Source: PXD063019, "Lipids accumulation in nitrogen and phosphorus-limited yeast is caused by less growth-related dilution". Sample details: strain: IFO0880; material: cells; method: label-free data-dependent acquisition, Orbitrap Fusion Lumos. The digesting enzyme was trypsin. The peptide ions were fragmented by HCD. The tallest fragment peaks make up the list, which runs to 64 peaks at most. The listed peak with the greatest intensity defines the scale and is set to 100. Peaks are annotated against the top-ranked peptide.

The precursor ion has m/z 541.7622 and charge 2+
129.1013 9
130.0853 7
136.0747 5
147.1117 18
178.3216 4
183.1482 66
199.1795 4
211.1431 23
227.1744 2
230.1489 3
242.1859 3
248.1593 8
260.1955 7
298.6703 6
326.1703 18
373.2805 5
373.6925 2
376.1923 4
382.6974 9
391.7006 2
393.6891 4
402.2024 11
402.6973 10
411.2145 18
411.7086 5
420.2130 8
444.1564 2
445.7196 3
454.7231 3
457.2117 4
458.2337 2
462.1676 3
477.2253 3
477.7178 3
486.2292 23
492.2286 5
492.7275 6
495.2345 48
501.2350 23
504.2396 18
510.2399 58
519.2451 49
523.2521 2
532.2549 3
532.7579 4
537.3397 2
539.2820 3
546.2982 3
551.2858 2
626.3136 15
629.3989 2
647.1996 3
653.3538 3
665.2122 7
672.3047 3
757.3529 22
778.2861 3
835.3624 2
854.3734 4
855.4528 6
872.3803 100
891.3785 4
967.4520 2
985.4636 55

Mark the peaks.
129.1013: y(1)-H2O, 130.0853: y(1)-NH3, 136.0747: immonium Y, 147.1117: y(1), 183.1482: a(2), 211.1431: b(2), 230.1489: y(2)-H2O, 248.1593: y(2), 326.1703: b(3), 457.2117: b(4), 462.1676: int. DMSQ, 532.7579: precursor-H2O²⁺, 539.2820: y(4), 626.3136: y(5), 672.3047: b(6), 757.3529: y(6), 835.3624: b(7), 854.3734: y(7)-H2O, 872.3803: y(7), 967.4520: y(8)-H2O, 985.4636: y(8)

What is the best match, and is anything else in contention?
1) PLDMSQYTK [secure]

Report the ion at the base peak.
It is y(7) at m/z 872.3803: the last 7 residues (DMSQYTK), charge 1+.

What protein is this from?
RHTO0S18e01684g1_1 (RHTO0S_18e01684g, A0A061BN77, Rhodotorula toruloides), residues 160 to 168 (not unique: other genes encoding it, 3).

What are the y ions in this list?
y1, y2, y4, y5, y6, y7 and y8.